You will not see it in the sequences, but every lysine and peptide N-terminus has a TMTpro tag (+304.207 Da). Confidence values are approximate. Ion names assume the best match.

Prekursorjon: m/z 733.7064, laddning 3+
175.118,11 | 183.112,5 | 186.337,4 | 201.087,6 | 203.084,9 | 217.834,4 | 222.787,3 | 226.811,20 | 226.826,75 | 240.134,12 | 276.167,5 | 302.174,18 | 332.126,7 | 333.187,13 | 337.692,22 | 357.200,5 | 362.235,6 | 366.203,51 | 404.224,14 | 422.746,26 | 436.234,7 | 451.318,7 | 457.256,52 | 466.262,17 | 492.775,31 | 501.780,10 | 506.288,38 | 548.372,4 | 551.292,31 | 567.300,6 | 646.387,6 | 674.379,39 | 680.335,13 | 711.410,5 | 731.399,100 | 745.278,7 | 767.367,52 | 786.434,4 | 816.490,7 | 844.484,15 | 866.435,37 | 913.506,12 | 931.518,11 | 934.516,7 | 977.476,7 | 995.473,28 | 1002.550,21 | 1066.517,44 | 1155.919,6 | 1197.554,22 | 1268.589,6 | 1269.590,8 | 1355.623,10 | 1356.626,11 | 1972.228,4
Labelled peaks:
175.118: y1
201.087: int(AE)
203.084: int(AM)
276.167: y2
332.126: int(MAE)
333.187: y3
362.235: b1
404.224: y4
506.288: b3
551.292: y5
646.387: a5
674.379: b5
680.335: y6
731.399: b6
767.367: y7
816.490: a7
844.484: b7
866.435: y8
913.506: b8-H2O
931.518: b8
995.473: y9
1002.550: b9
1066.517: y10
1197.554: y11
1268.589: y12
1269.590: y12 iso1
1355.623: y13
1356.626: y13 iso1
Peptide: GSGPAGLSAMAEVSEFAGTR, 99%
Monoisotopic mass: 2198.0962 Da
Precursor mass error: +0.5 ppm
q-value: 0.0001
Precursor neutral mass: 2198.097 Da
Order not shown by the fragments: S2-G3, P4-A5

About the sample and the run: The peptides come from proteins digested with trypsin. The experiment used Orbitrap Fusion Lumos as its mass spectrometer.